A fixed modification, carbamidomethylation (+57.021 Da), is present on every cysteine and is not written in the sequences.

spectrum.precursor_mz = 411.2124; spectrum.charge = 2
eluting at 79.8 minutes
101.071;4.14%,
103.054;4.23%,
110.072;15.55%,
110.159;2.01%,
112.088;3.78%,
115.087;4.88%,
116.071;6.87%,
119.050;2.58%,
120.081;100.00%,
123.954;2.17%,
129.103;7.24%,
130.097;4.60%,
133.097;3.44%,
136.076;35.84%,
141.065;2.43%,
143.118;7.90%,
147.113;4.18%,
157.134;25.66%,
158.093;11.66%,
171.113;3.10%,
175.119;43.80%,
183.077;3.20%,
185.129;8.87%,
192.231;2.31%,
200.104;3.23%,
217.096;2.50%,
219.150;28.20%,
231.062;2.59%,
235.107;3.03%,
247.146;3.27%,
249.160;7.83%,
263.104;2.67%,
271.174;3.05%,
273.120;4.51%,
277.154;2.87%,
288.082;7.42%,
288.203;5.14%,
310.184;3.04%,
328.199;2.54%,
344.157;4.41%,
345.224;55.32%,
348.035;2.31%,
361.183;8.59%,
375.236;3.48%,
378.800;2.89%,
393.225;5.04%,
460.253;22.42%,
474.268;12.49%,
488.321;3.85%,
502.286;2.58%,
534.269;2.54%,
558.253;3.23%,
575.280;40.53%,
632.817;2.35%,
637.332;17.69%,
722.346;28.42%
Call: VFDDGIR
ID confidence: near certain, 99%
Modifications: none; Chemical formula: C36H56N10O12; Monoisotopic mass: 820.4079 Da; Bond coverage: 6 of 6; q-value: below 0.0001; Source protein: Hydantoinase B/oxoprolinase (L490_2794, A0ABR4RJK1); Position in protein: 151-157; Organism: Bordetella bronchiseptica; Precursor neutral mass: 820.410 Da; Order taken from the database: none
Interpreted peaks:
- y1, 175.119
- y2, 288.203
- y3, 345.224
- y4, 460.253
- y5, 575.280
- y6, 722.346
- b2, 247.146
- y1-NH3, 158.093
- y2-NH3, 271.174
- y3-NH3, 328.199
- y5-NH3, 558.253
- b3-H2O, 344.157
- a2, 219.150
- int(GI-CO), 143.118
- int(GI), 171.113
- int(DD), 231.062
- int(FD-CO), 235.107
- int(FD), 263.104
- int(DDG), 288.082
- Imm-R-NH3, 112.088
- Imm-F, 120.081

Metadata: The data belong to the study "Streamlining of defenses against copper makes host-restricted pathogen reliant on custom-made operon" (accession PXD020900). Sample: Bordetella bronchiseptica. Conditions of this sample: material: cells; medium: Stainer-Scholte medium. The peptides result from digestion with trypsin. These spectra were measured on Q Exactive.